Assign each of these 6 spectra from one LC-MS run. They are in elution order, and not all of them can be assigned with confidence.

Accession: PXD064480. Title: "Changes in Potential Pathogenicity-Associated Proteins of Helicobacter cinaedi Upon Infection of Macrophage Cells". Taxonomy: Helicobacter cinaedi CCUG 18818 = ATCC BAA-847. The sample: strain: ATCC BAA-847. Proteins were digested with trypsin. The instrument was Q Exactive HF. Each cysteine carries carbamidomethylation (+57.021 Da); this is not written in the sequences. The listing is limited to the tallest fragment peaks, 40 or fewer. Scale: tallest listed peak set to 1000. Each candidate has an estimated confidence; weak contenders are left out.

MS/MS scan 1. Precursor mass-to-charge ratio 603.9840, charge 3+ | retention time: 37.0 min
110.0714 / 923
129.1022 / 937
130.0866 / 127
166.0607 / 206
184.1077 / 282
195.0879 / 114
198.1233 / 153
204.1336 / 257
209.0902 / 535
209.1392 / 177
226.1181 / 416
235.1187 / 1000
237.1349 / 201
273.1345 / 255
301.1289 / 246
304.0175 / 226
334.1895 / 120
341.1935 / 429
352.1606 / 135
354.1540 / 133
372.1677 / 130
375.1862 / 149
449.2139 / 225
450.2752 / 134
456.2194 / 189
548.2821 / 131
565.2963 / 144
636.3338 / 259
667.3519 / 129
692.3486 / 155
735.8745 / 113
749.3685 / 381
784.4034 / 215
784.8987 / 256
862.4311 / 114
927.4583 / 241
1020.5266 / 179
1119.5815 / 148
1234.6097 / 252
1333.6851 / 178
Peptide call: no peptide assigned

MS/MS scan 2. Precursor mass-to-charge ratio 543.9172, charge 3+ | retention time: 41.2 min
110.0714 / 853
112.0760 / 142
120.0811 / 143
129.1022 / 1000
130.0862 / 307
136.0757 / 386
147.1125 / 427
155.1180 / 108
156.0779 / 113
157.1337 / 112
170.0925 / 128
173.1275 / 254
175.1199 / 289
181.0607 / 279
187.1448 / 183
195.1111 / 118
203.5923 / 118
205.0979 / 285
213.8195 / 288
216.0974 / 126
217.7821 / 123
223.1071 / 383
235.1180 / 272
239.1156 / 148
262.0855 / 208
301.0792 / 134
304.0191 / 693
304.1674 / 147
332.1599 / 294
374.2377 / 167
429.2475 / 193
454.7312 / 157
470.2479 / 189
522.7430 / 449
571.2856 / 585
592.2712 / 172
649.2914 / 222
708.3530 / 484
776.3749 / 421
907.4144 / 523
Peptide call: unknown

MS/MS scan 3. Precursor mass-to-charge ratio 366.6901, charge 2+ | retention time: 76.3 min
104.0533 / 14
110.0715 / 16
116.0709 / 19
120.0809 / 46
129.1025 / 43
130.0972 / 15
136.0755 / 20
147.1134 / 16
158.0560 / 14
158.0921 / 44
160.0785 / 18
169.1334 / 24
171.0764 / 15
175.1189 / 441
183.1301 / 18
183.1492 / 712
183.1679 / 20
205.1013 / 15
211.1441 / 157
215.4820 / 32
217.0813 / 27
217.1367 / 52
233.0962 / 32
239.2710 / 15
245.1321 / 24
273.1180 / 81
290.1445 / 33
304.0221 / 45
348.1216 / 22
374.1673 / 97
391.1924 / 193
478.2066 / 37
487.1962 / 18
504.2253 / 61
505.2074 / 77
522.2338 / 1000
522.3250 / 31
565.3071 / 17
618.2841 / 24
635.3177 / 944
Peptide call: not identified

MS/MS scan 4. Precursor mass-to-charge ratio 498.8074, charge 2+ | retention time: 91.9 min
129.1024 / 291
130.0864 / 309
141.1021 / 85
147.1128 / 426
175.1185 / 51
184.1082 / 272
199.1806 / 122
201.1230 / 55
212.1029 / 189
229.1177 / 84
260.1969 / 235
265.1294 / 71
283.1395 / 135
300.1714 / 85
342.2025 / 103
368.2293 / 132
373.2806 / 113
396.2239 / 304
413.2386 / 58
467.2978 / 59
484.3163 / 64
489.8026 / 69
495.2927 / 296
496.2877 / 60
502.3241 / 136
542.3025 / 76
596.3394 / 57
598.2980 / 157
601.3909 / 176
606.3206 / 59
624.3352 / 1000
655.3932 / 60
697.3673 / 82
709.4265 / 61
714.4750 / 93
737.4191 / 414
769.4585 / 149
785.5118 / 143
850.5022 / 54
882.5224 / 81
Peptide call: no confident match

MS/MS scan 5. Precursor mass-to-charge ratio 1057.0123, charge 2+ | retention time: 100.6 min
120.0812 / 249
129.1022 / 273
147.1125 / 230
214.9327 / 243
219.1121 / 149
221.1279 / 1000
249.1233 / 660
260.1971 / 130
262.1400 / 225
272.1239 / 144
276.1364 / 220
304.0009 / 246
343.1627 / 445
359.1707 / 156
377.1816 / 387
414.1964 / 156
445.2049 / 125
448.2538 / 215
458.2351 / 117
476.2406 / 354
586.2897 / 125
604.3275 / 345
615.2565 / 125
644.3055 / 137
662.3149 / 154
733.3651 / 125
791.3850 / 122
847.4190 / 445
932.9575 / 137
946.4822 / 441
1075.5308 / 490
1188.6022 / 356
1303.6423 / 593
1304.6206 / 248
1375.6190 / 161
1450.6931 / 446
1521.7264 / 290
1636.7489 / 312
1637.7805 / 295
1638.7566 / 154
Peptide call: none found

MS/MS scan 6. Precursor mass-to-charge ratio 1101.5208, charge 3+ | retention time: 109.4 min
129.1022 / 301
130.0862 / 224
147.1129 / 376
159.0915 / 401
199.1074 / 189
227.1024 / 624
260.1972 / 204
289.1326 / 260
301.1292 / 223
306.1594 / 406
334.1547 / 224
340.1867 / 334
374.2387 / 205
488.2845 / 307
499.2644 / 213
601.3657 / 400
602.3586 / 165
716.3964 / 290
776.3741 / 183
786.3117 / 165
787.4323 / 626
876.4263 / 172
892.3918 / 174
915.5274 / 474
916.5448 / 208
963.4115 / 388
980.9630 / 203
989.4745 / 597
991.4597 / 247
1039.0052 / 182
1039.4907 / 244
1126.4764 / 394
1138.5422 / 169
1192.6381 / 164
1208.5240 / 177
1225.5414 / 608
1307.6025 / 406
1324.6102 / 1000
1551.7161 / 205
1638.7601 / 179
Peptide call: no reliable match